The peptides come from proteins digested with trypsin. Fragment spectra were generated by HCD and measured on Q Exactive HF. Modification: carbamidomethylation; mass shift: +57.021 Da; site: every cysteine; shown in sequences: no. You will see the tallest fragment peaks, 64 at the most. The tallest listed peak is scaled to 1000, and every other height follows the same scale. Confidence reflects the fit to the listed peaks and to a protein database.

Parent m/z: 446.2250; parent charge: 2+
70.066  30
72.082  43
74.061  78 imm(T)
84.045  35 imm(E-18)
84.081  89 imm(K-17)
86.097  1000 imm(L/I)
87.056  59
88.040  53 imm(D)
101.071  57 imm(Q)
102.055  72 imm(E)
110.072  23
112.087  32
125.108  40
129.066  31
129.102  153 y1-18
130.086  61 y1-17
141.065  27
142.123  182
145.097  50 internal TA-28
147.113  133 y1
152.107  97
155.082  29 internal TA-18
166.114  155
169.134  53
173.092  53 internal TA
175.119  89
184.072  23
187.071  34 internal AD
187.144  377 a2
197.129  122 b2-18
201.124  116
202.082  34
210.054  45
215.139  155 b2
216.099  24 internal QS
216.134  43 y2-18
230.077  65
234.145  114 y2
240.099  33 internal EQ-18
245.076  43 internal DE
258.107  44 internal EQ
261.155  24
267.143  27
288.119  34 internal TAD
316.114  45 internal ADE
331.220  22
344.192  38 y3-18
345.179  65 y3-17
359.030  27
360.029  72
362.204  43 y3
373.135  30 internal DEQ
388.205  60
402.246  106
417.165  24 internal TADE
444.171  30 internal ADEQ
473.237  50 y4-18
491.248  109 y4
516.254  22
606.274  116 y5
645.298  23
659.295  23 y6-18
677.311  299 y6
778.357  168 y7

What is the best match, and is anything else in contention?
LTADEQSK
Conf.: very strong, 99%

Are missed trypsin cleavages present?
None present.

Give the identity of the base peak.
Assignment for m/z 86.097: imm(L/I), i.e. the immonium ion of leucine or isoleucine.

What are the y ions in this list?
y1, y2, y3, y4, y5, y6 and y7.

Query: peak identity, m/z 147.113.
The signal at m/z 147.113 corresponds to y1, namely the last residue (K), charge 1+.